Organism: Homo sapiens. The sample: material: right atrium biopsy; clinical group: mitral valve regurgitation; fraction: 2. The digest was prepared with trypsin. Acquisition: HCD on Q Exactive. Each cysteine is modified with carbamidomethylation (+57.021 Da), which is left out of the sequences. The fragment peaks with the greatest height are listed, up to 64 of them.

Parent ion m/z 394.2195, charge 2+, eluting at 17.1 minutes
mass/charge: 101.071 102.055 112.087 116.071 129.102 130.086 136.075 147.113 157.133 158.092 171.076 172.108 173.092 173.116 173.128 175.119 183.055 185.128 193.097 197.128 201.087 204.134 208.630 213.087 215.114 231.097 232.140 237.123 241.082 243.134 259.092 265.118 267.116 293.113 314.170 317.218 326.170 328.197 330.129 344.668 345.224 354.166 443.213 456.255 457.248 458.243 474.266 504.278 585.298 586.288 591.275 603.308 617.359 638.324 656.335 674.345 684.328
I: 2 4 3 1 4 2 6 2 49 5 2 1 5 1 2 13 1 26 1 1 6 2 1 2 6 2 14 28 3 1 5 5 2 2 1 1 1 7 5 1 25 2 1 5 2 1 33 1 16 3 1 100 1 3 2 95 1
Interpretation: LAEELGR, high
PTMs: none; Calculated mass: 786.4236 Da; Precursor mass error: +1.1 ppm; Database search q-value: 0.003; Protein: CAP-Gly domain-containing linker protein 1 (CLIP1, P30622); Observed mass: 786.424 Da
Fragment ions:
y(1) 175.119
y(2) 232.140
y(3) 345.224
y(4) 474.266
y(5) 603.308
y(6) 674.345
b(2) 185.128
b(3) 314.170
b(4) 443.213
y(1)-17 158.092
y(2)-17 215.114
y(3)-17 328.197
y(4)-18 456.255
y(5)-18 585.298
y(5)-17 586.288
y(6)-18 656.335
a(2) 157.133
AE-28 internal 173.092
AE internal 201.087
EE-28 internal 231.097
EE-18 internal 241.082
EL internal 243.134
EE internal 259.092
AEE internal 330.129
Imm-E 102.055
Imm-R-17 112.087